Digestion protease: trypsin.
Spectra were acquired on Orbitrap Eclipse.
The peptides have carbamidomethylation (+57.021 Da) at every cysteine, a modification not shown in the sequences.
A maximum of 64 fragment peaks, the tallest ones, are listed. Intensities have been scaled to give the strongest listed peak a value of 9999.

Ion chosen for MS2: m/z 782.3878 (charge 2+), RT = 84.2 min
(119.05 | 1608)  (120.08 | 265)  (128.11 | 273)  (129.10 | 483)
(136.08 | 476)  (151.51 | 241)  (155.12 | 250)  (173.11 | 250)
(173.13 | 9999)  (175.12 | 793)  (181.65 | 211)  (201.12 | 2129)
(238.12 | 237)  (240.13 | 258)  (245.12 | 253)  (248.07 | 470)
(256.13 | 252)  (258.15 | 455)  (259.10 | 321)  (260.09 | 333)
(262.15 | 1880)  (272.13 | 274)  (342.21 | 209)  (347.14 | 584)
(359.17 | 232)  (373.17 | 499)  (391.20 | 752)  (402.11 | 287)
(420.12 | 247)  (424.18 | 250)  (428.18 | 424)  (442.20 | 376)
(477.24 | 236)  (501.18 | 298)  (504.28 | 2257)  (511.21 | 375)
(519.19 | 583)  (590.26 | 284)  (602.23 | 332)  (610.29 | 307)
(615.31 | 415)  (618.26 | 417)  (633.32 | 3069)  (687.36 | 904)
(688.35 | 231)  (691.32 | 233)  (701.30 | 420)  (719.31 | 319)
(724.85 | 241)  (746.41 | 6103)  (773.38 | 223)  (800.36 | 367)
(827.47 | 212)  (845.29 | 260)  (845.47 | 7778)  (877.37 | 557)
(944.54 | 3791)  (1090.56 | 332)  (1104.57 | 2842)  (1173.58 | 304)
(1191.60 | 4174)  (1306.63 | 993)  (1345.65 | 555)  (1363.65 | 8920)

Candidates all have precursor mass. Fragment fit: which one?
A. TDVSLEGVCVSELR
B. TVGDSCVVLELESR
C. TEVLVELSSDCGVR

B. Match counts for b and y ions: 2 for A, 17 for B and 1 for C.

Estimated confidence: 99%
Assignments:
| m/z | ion |
|---|---|
| 173.13 | a2 |
| 175.12 | y1 |
| 201.12 | b2 |
| 240.13 | b3-H2O |
| 245.12 | y2-NH3 |
| 248.07 | internal SC |
| 258.15 | b3 |
| 260.09 | internal GDS |
| 262.15 | y2 |
| 272.13 | internal VGD |
| 342.21 | internal VLE |
| 347.14 | internal SCV |
| 373.17 | b4 |
| 391.20 | y3 |
| 420.12 | internal GDSC |
| 442.20 | b5-H2O |
| 504.28 | y4 |
| 602.23 | b6-H2O |
| 615.31 | y5-H2O |
| 633.32 | y5 |
| 701.30 | b7-H2O |
| 719.31 | b7 |
| 746.41 | y6 |
| 773.38 | p-H2O++ |
| 800.36 | b8-H2O |
| 827.47 | y7-H2O |
| 845.47 | y7 |
| 944.54 | y8 |
| 1104.57 | y9 |
| 1173.58 | b11 |
| 1191.60 | y10 |
| 1306.63 | y11 |
| 1345.65 | y12-H2O |
| 1363.65 | y12 |